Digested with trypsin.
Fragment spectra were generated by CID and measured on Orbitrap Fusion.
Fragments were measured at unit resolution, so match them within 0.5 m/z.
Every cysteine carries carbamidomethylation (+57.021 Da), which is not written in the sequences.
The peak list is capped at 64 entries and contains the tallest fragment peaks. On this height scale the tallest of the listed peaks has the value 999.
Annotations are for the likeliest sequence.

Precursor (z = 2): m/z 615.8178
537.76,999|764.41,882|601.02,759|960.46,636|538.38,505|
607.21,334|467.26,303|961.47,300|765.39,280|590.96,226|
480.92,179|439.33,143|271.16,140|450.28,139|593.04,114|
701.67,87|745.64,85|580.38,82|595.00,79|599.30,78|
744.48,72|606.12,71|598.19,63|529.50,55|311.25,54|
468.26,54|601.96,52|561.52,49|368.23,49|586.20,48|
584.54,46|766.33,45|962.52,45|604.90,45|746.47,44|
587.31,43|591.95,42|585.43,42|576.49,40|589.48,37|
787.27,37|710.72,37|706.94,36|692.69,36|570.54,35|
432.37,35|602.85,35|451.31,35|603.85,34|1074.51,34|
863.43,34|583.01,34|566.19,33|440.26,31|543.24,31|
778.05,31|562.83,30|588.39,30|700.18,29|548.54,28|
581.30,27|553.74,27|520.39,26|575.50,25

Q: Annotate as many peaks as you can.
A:
520.39: y4
764.41: y6 +PF
863.43: y7 +V
960.46: y8 +P
480.92: y8++
1074.51: y9 +N
537.76: y9++
271.16: b3 +GVN
368.23: b4 +P
467.26: b5 +V
450.28: b5-NH3
439.33: a5
607.21: prec-H2O++
451.31: b5-NH3 iso1
468.26: b5 iso1
765.39: y6 iso1
961.47: y8 iso1

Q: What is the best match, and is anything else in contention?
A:
* GVNPVPFETDR 0.99

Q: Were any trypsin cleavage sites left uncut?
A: No site was missed.

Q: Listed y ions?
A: y4, y6, y7, y8 and y9.

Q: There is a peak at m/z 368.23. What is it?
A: The identity of the m/z 368.23 peak is b4: the first 4 residues (GVNP), charge 1+.

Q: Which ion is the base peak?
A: m/z 537.76, ion y9++, the last 9 residues (NPVPFETDR), charge 2+.